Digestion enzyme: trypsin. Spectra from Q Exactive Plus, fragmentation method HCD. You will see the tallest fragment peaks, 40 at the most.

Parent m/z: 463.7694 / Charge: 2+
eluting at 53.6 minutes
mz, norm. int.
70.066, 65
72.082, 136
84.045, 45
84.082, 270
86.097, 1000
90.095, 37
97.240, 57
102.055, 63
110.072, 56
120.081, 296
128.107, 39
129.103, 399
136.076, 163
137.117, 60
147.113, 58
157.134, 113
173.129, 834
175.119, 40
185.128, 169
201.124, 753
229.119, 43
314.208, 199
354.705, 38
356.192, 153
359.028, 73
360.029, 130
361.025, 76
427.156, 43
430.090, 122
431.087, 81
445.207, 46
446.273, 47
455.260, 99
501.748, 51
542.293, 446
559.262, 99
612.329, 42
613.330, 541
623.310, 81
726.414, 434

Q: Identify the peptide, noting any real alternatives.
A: SLLASVGNR[Label:13C(6)15N(4)]
Confidence: confident, 99%

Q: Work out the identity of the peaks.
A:
y1	185.128
y3	356.192
y4	455.260
y5	542.293
y6	613.330
y7	726.414
b2	201.124
b3	314.208
y7-18^2	354.705
a2	173.129
V immonium	72.082
L/I immonium	86.097

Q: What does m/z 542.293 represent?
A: m/z 542.293: y5, the last 5 residues (SVGNR), charge 1+.

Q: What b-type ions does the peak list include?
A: b2 and b3.

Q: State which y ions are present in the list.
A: y1, y3, y4, y5, y6 and y7.